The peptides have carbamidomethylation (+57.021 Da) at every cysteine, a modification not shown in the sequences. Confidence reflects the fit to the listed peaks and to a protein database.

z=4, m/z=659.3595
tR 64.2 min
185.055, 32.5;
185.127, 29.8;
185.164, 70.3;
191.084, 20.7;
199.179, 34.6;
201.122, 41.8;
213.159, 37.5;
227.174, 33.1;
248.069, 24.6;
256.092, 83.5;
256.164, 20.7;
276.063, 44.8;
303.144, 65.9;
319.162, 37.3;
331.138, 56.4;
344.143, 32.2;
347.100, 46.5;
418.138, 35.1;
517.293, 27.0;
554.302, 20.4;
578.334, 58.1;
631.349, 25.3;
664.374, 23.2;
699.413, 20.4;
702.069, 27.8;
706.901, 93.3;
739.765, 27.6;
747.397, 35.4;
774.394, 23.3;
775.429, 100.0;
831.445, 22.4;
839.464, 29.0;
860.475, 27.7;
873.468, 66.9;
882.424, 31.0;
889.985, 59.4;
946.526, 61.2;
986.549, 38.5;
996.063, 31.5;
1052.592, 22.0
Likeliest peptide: DCAAILVLTQHGSLPPLVSAYRPR (prob. 0.90)
Modified residues: only the fixed ones | Monoisotopic mass: 2633.4112 Da | Share of listed intensity explained: 63% | From protein: Pyruvate kinase (PTTT1_LOCUS31943, A0A8J9S9Q3) | Location: 102-125 | Taxon: Phaeodactylum tricornutum | Stretches of unproven order: D1-C2, G12-L14, P15-R24
Annotation: 185.13 int AI; 185.16 int LV-28; 199.18 int IL-28; 201.12 int SL; 213.16 int LV; 227.17 int IL; 248.07 a2; 256.16 int AAI; 276.06 b2; 347.10 b3; 418.14 b4; 517.29 y14^3; 578.33 y10^2; 631.35 y17^3; 664.37 y18^3; 702.07 y19^3; 706.90 y13^2; 739.77 y20^3; 775.43 y14^2; 831.45 y7-17; 839.46 y15^2; 889.99 y16^2; 946.53 y17^2; 996.06 y18^2; 1052.59 y19^2

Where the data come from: The biological material was derived from Phaeodactylum tricornutum. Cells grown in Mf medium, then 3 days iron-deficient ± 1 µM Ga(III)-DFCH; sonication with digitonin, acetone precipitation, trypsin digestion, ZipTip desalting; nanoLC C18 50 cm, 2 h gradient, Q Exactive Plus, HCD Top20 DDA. The sample: material: cells. The proteins underwent trypsin digestion. Data acquired on Q Exactive Plus.